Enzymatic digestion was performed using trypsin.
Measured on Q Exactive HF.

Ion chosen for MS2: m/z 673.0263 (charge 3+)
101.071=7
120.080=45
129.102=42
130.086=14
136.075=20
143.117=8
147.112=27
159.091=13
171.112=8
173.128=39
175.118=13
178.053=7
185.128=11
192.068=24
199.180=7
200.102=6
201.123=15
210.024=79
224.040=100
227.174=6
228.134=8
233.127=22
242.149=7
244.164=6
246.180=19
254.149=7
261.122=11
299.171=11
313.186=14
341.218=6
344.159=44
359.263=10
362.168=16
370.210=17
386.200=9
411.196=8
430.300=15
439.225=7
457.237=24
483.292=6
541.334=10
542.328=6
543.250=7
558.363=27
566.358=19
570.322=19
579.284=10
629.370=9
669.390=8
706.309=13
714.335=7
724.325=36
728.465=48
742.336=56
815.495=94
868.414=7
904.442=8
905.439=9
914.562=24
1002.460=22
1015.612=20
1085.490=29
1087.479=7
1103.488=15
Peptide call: KYDFSTPYTVSGIQALVK, confident, 99%
Molecular formula: C94H145N21O28
Monoisotopic mass: 2016.0568 Da
Error: +0.1 ppm
Intensity explained: 63%
Cleavages seen: 10 of 17
Order taken from the database: K1-T6, P7-Y8, G12-I13
Marked peaks: immonium Q 101.071, immonium F 120.080, y1-H2O+ 129.102, y1-NH3+ 130.086, immonium Y 136.075, int(GI-CO) 143.117, y1+ 147.112, int(GI) 171.112, int(TV-CO) 173.128, int(AL) 185.128, int(QA) 200.102, int(TV) 201.123, int(PY-CO) 233.127, int(IQ) 242.149, y2+ 246.180, int(PY) 261.122, int(GIQ) 299.171, int(IQA) 313.186, int(TPY-H2O) 344.159, y3+ 359.263, int(TPY) 362.168, int(SGIQ) 386.200, b7-H2O++ 411.196, y4+ 430.300, y5-NH3+ 541.334, b9-H2O++ 543.250, y5+ 558.363, b6-H2O+ 724.325, y7+ 728.465, b6+ 742.336, y8+ 815.495, y9+ 914.562, b8+ 1002.460, y10+ 1015.612, b9-H2O+ 1085.490